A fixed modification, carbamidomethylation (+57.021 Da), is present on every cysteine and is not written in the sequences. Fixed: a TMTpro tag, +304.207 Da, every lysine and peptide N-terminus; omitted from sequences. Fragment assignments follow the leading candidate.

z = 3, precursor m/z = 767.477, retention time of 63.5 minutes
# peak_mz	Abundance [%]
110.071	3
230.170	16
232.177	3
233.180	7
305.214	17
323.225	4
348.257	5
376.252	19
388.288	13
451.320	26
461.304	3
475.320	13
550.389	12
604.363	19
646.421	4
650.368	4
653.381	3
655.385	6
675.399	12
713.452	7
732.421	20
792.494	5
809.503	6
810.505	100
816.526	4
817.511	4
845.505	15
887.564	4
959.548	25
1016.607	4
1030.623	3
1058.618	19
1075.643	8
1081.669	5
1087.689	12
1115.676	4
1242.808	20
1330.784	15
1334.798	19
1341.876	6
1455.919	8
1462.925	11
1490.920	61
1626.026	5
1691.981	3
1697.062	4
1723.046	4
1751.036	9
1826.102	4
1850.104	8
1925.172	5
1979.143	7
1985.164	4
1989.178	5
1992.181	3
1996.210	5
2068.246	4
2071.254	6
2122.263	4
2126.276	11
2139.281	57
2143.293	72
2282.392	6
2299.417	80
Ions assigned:
451.320: y1 +K
550.389: y2 +V
713.452: y3 +Y
810.505: y4 +P
1242.808: y5 +K
1341.876: y6 +V
1455.919: y7 +N
1626.026: y9 +GL
1697.062: y10 +A
1826.102: y11 +E
1925.172: y12 +V
376.252: b1 +A
475.320: b2 +V
604.363: b3 +E
675.399: b4 +A
732.421: b5 +G
845.505: b6 +L
959.548: b7 +N
1058.618: b8 +V
1490.920: b9 +K
1751.036: b11 +PY
1850.104: b12 +V
792.494: y4-H2O
348.257: a1
817.511: a6
1030.623: a8
1462.925: a9
1723.046: a11
646.421: internal NVK
305.214: cleaved tag
Suggested sequence: AVEAGLNVKPYVK
Estimated probability: 0.99
Modified residues: only the fixed ones
Explained intensity: 53%
Bonds covered: 12 of 12
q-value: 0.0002
Organism: Rattus norvegicus
Neutral mass: 2299.409 Da
Residues the ladder does not order: none

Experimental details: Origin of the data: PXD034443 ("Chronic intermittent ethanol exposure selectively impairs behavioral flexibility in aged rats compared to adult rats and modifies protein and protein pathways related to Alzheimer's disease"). Organism of origin: Rattus norvegicus. Experimental condition: material: hippocampus; time: young adult (8 weeks old at start); tmt mix: ethanol gavage and water gavage rats; fraction: 14. The proteins had been digested by trypsin. The instrument used was Q Exactive HF.